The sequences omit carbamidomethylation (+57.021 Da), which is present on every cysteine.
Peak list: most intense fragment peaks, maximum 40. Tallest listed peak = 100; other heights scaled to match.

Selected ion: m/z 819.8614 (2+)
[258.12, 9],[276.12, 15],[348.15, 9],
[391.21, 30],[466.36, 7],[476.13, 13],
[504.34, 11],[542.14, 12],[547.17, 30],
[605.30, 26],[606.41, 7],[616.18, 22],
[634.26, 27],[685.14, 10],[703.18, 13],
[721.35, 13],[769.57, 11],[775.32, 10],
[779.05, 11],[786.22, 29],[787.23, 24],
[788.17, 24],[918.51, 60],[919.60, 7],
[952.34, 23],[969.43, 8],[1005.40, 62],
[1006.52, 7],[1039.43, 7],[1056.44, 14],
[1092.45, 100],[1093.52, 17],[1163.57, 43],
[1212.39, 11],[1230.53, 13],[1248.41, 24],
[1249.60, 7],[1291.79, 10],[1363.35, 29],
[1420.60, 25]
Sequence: AM(+15.99)EQASSTPDTIDEK (0.95)
PTMs: oxidation on M2; Elemental formula: C65H107N17O30S; Calculated mass: 1637.7090 Da; Intensity explained: 72%; Bonds covered: 10 of 14; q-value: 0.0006; Protein: Ribonuclease R (rnr, O32231); Position in protein: 229-243; Protein's organism: Bacillus subtilis; Residues the ladder does not order: A1-M2, T8-D10, E14-K15
Fragment matches:
y2-H2O+: 258.12
y2+: 276.12
b3+: 348.15
y3+: 391.21
b4+: 476.13
y4+: 504.34
b5+: 547.17
y5+: 605.30
y5+ iso1: 606.41
b6-H2O+: 616.18
b6+: 634.26
b7-H2O+: 703.18
b7+: 721.35
y14-H2O++: 775.32
y8+: 918.51
y8+ iso1: 919.60
y9+: 1005.40
y9+ iso1: 1006.52
y10+: 1092.45
y10+ iso1: 1093.52
y11+: 1163.57
b12-H2O+: 1230.53
b12+: 1248.41
b12+ iso1: 1249.60
y13+: 1420.60

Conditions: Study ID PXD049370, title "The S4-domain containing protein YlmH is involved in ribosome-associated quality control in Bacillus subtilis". The origin of the sample is Bacillus subtilis subsp. subtilis str. 168. Peptides were generated by digestion with trypsin. For these measurements the instrument was Q Exactive Plus. Low-resolution MS/MS; allow 0.5 m/z on fragment masses.